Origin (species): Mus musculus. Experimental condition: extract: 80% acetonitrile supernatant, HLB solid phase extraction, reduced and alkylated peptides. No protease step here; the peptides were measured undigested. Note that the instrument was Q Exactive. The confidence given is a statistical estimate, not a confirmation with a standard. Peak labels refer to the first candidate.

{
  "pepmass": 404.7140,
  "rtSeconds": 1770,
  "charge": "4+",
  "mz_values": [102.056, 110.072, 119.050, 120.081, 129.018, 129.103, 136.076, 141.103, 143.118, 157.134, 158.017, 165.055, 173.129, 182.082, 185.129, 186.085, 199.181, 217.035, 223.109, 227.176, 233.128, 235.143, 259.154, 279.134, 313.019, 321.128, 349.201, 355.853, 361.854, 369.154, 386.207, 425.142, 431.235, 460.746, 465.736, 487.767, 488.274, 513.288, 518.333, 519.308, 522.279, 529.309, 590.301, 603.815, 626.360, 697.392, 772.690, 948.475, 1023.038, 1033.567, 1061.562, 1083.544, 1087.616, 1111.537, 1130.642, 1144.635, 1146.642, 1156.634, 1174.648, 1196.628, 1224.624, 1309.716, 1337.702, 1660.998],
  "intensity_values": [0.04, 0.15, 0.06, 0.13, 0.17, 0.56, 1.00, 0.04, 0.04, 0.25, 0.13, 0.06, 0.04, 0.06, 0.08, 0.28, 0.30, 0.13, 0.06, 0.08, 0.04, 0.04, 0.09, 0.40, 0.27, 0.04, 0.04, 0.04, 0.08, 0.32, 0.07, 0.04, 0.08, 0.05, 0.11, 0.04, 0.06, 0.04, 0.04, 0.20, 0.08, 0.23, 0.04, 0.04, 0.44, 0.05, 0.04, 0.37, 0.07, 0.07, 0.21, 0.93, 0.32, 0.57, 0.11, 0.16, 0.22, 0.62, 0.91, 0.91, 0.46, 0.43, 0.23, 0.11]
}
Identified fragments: E immonium = 102.056, H immonium = 110.072, Y immonium = 136.076, y1 = 182.082, a2 = 199.181, b2 = 227.176, y2 = 279.134, b7^2+ = 349.201, internal REAR = 513.288, b6 = 626.360, b7 = 697.392, b10 = 1087.616, b11-18 = 1156.634, b11 = 1174.648, a12 = 1309.716, b12 = 1337.702
Proposed peptide: IIGGREARPHSYPY (prob. 0.99)
Modifications: none; Monoisotopic mass: 1614.8267 Da; Cleavages seen: 7 of 13; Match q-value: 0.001; Protein's organism: Mus musculus; Precursor neutral mass: 1614.827 Da